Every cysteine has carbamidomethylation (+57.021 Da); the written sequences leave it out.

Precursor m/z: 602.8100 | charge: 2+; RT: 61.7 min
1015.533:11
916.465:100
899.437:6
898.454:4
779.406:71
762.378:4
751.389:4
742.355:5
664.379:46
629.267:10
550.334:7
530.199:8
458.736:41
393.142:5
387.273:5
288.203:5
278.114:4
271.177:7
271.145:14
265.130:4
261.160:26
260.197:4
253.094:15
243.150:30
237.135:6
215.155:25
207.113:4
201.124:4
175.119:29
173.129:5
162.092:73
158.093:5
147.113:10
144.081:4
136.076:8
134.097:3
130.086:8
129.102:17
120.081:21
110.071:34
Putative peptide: [+42.0106]-FVHDNYVIR
Match confidence: almost certain
PTMs: acetylation on the N-terminus
Elemental formula: C56H81N15O15
Calculated monoisotopic mass: 1203.6037 Da
Explained intensity: 80%
Bonds covered: 8 of 8
Marked peaks: y7 = 916.465, a1 = 162.092, y6 = 779.406, y5 = 664.379, y7++ = 458.736, Imm-H = 110.071, y1 = 175.119, a2 = 261.160, Imm-F = 120.081, internal HD = 253.094, b2-H2O = 271.145, y8 = 1015.533, Imm-Y = 136.076, internal HDNY = 530.199, y4 = 550.334, y2-NH3 = 271.177, y7-NH3 = 899.437, internal VH = 237.135, y2 = 288.203, y3 = 387.273, internal DNY = 393.142, y1-NH3 = 158.093, y6-NH3 = 762.378, y7-H2O = 898.454, internal NY = 278.114

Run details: In terms of species, the sample is from Homo sapiens. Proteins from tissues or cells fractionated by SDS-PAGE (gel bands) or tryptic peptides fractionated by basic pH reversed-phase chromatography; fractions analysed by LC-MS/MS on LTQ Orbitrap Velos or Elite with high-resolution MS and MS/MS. Sample conditions: clinical group: histologically normal; time: adult; material: liver; extract: SDS-PAGE gel protein fractionation; method: gel fractionation, LTQ Orbitrap Elite; fraction: 03. The proteins had been digested by trypsin. Precursors were fragmented using HCD.